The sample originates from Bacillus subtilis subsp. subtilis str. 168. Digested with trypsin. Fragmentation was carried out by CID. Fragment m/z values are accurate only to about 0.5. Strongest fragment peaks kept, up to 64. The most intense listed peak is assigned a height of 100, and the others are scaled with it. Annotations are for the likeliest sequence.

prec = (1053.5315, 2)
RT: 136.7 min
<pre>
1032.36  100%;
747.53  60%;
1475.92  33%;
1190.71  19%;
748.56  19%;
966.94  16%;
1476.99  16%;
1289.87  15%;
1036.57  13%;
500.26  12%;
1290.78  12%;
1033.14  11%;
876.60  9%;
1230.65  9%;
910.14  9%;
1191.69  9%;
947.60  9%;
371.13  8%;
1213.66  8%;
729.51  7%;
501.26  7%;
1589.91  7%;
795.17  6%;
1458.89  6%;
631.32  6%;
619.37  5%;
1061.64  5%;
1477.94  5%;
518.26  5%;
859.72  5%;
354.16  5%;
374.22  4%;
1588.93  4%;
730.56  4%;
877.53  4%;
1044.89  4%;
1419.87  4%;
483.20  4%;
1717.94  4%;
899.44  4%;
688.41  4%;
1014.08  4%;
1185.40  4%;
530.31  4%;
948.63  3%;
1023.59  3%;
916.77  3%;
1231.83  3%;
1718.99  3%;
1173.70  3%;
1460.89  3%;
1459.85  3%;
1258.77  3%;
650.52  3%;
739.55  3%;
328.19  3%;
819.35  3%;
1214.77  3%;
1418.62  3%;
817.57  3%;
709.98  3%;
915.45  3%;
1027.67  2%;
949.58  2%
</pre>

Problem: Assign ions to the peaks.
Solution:
374.22,y3
500.26,b4-H2O
518.26,b4
631.32,b5
650.52,y5
688.41,b6
709.98,y12++
747.53,y6
748.56,y6 iso1
795.17,y14++
817.57,b7
876.60,y7
877.53,y7 iso1
910.14,y16++
947.60,y8
948.63,y8 iso1
966.94,y17++
1027.67,b9-H2O
1061.64,y9
1173.70,y10-NH3
1190.71,y10
1191.69,y10 iso1
1213.66,b11-NH3
1214.77,b11-NH3 iso1
1230.65,b11
1231.83,b11 iso1
1289.87,y11
1290.78,y11 iso1
1458.89,y13-NH3
1459.85,y13-NH3 iso1
1475.92,y13
1476.99,y13 iso1
1588.93,y14
1717.94,y15
1718.99,y15 iso1

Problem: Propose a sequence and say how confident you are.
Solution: (carb)-MLTEIGEVENAEPYIRAK - 0.85

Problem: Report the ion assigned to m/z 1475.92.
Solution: m/z 1475.92 is identified as y13, representing the last 13 residues (GEVENAEPYIRAK), charge 1+.

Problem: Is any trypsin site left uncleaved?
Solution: Missed cleavages: 1; C-terminal to R16.